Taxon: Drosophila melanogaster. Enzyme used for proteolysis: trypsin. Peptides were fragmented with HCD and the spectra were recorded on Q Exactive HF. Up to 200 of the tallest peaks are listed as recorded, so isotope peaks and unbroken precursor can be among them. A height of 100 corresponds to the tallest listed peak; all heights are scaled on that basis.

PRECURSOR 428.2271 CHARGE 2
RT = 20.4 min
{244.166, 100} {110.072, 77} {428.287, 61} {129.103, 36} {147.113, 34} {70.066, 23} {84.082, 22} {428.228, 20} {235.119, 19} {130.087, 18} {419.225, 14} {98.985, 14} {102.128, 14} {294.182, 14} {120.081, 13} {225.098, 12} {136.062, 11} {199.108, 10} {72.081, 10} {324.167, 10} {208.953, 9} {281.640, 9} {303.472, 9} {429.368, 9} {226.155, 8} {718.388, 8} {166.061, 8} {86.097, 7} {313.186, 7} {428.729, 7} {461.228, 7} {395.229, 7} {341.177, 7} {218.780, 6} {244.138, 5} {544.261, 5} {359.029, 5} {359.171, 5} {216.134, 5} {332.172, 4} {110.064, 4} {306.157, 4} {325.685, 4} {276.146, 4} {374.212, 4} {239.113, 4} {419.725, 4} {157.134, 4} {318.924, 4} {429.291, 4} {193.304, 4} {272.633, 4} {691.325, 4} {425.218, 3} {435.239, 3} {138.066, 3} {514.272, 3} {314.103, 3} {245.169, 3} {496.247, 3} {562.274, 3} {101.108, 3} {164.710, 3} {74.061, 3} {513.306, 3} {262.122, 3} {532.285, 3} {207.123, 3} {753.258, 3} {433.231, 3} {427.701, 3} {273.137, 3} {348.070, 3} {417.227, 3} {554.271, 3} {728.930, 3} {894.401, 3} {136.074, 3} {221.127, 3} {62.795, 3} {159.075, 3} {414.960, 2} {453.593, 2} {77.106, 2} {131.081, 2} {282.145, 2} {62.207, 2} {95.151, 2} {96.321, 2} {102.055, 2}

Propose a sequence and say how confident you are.
HSVHTFK
Est. probability: 99%

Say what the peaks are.
- 72.081: imm V
- 74.061: imm T
- 84.082: imm K-NH3
- 101.108: imm K
- 110.072: imm H
- 120.081: imm F
- 129.103: y1-H2O
- 130.087: y1-NH3
- 147.113: y1
- 225.098: b2
- 272.633: b5-H2O++
- 281.640: b5++
- 282.145: b5++ iso1
- 294.182: y2
- 306.157: b3-H2O
- 324.167: b3
- 395.229: y3
- 419.225: parent-H2O++
- 419.725: parent-H2O++ iso1
- 425.218: SVHT internal
- 428.228: parent++
- 428.729: parent++ iso1
- 433.231: a4
- 461.228: b4
- 532.285: y4
- 544.261: b5-H2O
- 562.274: b5
- 718.388: y6

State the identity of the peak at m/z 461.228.
That peak, m/z 461.228, is b4: the first 4 residues (HSVH), charge 1+.

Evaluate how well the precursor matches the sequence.
Referenced to the computed m/z of 428.2272, the error is -0.3 ppm.